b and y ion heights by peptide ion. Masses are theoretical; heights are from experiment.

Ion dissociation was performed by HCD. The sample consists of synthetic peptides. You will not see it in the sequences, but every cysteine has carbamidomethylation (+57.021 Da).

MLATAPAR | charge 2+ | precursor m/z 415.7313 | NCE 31
    175.119/5 <y1>
    245.132/19 <b2>
    258.150/1 <y5 2+>
    316.169/5 <b3>
    343.209/10 <y3>
    414.246/12 <y4>
    417.217/1 <b4>
    515.294/32 <y5>
    586.331/100 <y6>
    699.415/20 <y7>

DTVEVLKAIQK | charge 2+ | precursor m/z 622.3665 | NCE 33
    147.113/39 <y1>
    217.082/100 <b2>
    275.171/34 <y2>
    294.197/1 <y5 2+>
    316.150/37 <b3>
    350.739/3 <y6 2+>
    388.255/24 <y3>
    400.274/16 <y7 2+>
    445.193/91 <b4>
    459.293/70 <y4>
    464.795/35 <y8 2+>
    514.329/60 <y9 2+>
    544.261/38 <b5>
    564.853/20 <y10 2+>
    587.388/69 <y5>
    657.345/11 <b6>
    700.472/92 <y6>
    785.440/3 <b7>
    799.540/77 <y7>
    856.477/29 <b8>
    928.583/90 <y8>
    969.562/14 <b9>
    1027.651/21 <y9>
    1097.620/3 <b10>

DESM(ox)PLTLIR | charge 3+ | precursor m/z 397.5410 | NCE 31
    175.119/87 <y1>
    245.077/63 <b2>
    288.203/100 <y2>
    332.109/9 <b3>
    401.287/43 <y3>
    479.144/8 <b4>
    502.335/55 <y4>
    712.472/78 <y6>

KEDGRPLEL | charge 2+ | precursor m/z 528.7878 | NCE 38
    132.102/18 <y1>
    258.145/4 <b2>
    261.145/3 <y2>
    373.172/4 <b3>
    398.719/2 <b7 2+>
    430.193/2 <b4>
    463.241/7 <b8 2+>
    471.281/17 <y4>
    586.294/3 <b5>
    627.382/1 <y5>
    684.404/75 <y6>
    796.431/2 <b7>
    799.431/73 <y7>
    925.474/3 <b8>
    928.473/100 <y8>

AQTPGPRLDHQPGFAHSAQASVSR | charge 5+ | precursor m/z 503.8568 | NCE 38
    175.119/27 <y1>
    200.103/46 <b2>
    262.151/21 <y2>
    301.151/7 <b3>
    361.219/11 <y3>
    403.212/3 <y8 2+>
    438.890/4 <y13 3+>
    448.251/56 <y4>
    455.225/3 <b5>
    471.741/30 <y9 2+>
    507.260/8 <y10 2+>
    519.289/66 <y5>
    527.262/3 <y15 3+>
    552.278/5 <b6>
    580.794/7 <y11 2+>
    601.307/5 <b11 2+>
    603.299/3 <y17 3+>
    609.305/15 <y12 2+>
    647.347/53 <y6>
    649.834/10 <b12 2+>
    657.831/46 <y13 2+>
    718.384/59 <y7>
    739.042/3 <y21 3+>
    787.397/10 <b15 2+>
    805.416/100 <y8>
    936.490/6 <b9>
    942.475/40 <y9>
    1013.512/17 <y10>
    1217.602/3 <y12>
    1314.655/6 <y13>

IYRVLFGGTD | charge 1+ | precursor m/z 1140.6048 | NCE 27
    433.256/51 <b3>
    496.204/14 <y5>
    532.324/12 <b4>
    609.288/15 <y6>
    645.408/18 <b5>
    792.477/24 <b6>
    849.498/12 <b7>
    864.457/22 <y8>
    1007.567/100 <b9>

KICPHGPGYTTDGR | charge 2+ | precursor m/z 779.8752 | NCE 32
    232.140/64 <y2>
    402.217/29 <b3>
    530.744/62 <y10 2+>
    579.270/10 <y11 2+>
    636.329/13 <b5>
    659.286/32 <y12 2+>
    866.400/34 <y8>
    923.422/75 <y9>
    1060.481/10 <y10>
    1157.533/100 <y11>
    1327.610/11 <b12>

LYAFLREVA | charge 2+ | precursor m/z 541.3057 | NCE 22
    189.123/3 <y2>
    277.155/48 <b2>
    318.166/1 <y3>
    348.192/19 <b3>
    367.713/1 <y6 2+>
    382.726/1 <b6 2+>
    403.232/2 <y7 2+>
    447.248/9 <b7 2+>
    474.267/8 <y4>
    484.764/4 <y8 2+>
    495.260/4 <b4>
    496.782/19 <b8 2+>
    587.351/16 <y5>
    608.344/2 <b5>
    734.420/28 <y6>
    764.445/3 <b6>
    805.457/100 <y7>
    893.488/13 <b7>
    968.520/12 <y8>
    992.556/3 <b8>

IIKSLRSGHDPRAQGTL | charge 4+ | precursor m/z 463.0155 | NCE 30
    132.102/65 <y1>
    227.175/23 <b2>
    233.150/13 <y2>
    331.538/5 <b9 3+>
    369.880/9 <b10 3+>
    371.714/5 <y7 2+>
    442.302/1 <b4>
    454.265/4 <b12 3+>
    477.944/2 <b13 3+>
    489.267/4 <y5>
    496.804/7 <b9 2+>
    498.931/2 <y14 3+>
    520.630/16 <b14 3+>
    539.638/51 <b15 3+>
    541.629/9 <y15 3+>
    554.317/100 <b10 2+>
    573.320/61 <b16 3+>
    579.324/6 <y16 3+>
    742.421/9 <y7>
    747.892/8 <y14 2+>
    808.953/9 <b15 2+>
    811.940/2 <y15 2+>
    1107.627/3 <b10>

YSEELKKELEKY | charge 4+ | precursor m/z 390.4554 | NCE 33
    182.081/100 <y1>
    251.103/9 <b2>
    310.176/98 <y2>
    350.878/12 <y8 3+>
    405.224/15 <y6 2+>
    439.219/33 <y3>
    459.914/5 <b11 3+>
    465.917/29 <y11 3+>
    469.271/51 <y7 2+>
    525.813/55 <y8 2+>
    552.303/29 <y4>
    590.335/53 <y9 2+>
    625.319/5 <b10 2+>
    654.856/27 <y10 2+>
    681.345/37 <y5>
    809.440/52 <y6>
    937.535/21 <y7>

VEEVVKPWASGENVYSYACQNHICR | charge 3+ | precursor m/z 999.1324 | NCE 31
    175.119/37 <y1>
    229.118/80 <b2>
    335.150/28 <y2>
    358.161/100 <b3>
    448.234/13 <y3>
    457.229/85 <b4>
    529.735/12 <y8 2+>
    556.298/34 <b5>
    585.293/27 <y4>
    654.782/15 <y10 2+>
    699.336/15 <y5>
    736.314/16 <y11 2+>
    827.394/16 <y6>
    844.420/13 <b15 2+>
    969.468/15 <b17 2+>
    987.425/40 <y7>
    1014.936/21 <y17 2+>
    1058.462/47 <y8>
    1107.976/25 <y18 2+>
    1125.594/11 <b10>
    1156.502/82 <y19 2+>
    1220.550/20 <y20 2+>
    1221.525/40 <y9>
    1308.557/58 <y10>
    1311.658/18 <b12>
    1425.701/22 <b13>
    1471.620/51 <y11>
    1524.769/16 <b14>

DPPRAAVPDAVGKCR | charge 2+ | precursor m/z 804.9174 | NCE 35
    175.119/2 <y1>
    213.087/1 <b2>
    335.150/1 <y2>
    402.722/1 <b8 2+>
    451.729/1 <y8 2+>
    460.235/1 <b9 2+>
    463.245/1 <y3>
    520.266/1 <y4>
    619.334/1 <y5>
    650.351/3 <y12 2+>
    690.372/10 <y6>
    698.878/2 <y13 2+>
    707.383/1 <b7>
    747.404/100 <y14 2+>
    804.436/7 <b8>
    902.451/3 <y8>
    919.463/1 <b9>
    1001.520/1 <y9>
    1072.557/1 <y10>
    1143.594/2 <y11>

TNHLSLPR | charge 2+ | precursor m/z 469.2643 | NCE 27
    175.119/6 <y1>
    216.098/8 <b2>
    272.172/11 <y2>
    353.157/32 <b3>
    361.719/100 <y6 2+>
    385.256/9 <y3>
    418.741/12 <y7 2+>
    466.241/13 <b4>
    472.288/74 <y4>
    553.273/2 <b5>
    585.372/67 <y5>
    666.357/6 <b6>
    722.431/29 <y6>

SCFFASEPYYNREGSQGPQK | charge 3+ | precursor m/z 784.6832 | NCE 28
    147.113/1 <y1>
    248.070/71 <b2>
    372.224/6 <y3>
    395.138/32 <b3>
    429.246/7 <y4>
    542.207/8 <b4>
    550.776/2 <y10 2+>
    613.244/5 <b5>
    632.307/3 <y11 2+>
    644.336/2 <y6>
    701.358/4 <y7>
    713.839/1 <y12 2+>
    762.365/87 <y13 2+>
    826.887/20 <y14 2+>
    830.400/1 <y8>
    870.403/82 <y15 2+>
    905.921/100 <y16 2+>
    979.456/91 <y17 2+>
    1052.990/86 <y18 2+>
    1100.544/3 <y10>
    1523.724/4 <y13>